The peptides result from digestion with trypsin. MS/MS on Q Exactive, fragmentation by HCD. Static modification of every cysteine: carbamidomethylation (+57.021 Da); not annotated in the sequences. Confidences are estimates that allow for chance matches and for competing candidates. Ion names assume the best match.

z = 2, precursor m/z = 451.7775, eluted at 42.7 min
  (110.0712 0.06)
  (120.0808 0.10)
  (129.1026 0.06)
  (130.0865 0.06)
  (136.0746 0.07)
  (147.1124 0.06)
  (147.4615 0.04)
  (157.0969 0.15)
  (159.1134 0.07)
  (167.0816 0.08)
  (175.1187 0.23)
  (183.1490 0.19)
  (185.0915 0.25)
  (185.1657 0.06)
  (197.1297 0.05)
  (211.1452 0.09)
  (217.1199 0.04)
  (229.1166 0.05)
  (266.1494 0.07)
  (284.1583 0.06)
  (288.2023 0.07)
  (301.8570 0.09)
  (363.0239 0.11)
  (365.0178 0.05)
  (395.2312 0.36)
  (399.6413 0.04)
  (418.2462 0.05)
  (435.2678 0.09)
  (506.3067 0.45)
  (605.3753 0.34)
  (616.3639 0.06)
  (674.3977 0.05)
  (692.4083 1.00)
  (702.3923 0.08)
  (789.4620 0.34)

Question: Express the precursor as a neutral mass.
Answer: Computed: 901.540 Da. Method: (m/z − 1.00728) × 2.

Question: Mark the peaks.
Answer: 175.1187 is y_1 +R; 288.2023 is y_2 +I; 435.2678 is y_3 +F; 506.3067 is y_4 +A; 605.3753 is y_5 +V; 692.4083 is y_6 +S; 789.4620 is y_7 +P; 395.2312 is y_7^2; 211.1452 is b_2 +LP; 418.2462 is y_3-17; 674.3977 is y_6-18; 183.1490 is a_2; 157.0969 is int(PS-28); 167.0816 is int(PS-18); 185.0915 is int(PS); 266.1494 is int(PSV-18); 284.1583 is int(PSV); 120.0808 is immonium F

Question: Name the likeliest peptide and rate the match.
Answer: LPSVAFIR
Probability correct: 0.99

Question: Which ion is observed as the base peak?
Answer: The ion y_6 accounts for m/z 692.4083: the last 6 residues (SVAFIR), charge 1+.

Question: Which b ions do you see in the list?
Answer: b2.